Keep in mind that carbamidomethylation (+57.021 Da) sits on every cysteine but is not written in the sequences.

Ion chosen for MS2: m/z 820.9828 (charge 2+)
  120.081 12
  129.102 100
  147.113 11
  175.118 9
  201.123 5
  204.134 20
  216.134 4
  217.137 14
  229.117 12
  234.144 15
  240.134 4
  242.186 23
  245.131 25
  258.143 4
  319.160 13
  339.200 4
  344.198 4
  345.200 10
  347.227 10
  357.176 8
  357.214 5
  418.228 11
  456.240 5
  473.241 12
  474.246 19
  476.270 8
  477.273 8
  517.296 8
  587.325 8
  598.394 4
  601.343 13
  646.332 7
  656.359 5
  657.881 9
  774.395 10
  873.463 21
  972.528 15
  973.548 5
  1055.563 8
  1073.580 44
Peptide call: [Acetyl]-RKIKTVVQEVVDGK (high, 90%)
Error: -6.7 ppm; Intensity explained: 57%; Source protein: Keratin, type I cytoskeletal 20 (KRT20, P35900); Residues: 398-411; Neutral mass: 1639.951 Da; Order not fixed by the main ion series: R1-K2
Peak identities:
- 147.113: y1
- 204.134: y2
- 319.160: y3
- 418.228: y4
- 517.296: y5
- 646.332: y6
- 774.395: y7
- 873.463: y8
- 972.528: y9
- 1073.580: y10
- 601.343: y11^2
- 657.881: y12^2
- 129.102: y1-18
- 1055.563: y10-18
- 357.176: internal VQE
- 456.240: internal VVQE

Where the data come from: Sample species: Homo sapiens. Experimental condition: material: colon mucosa biopsy; clinical group: rheumatoid arthritis, gastrointestinal healthy; method: label-free LC-MS/MS, Q Exactive Plus, positive DDA. Fragmentation mode: HCD.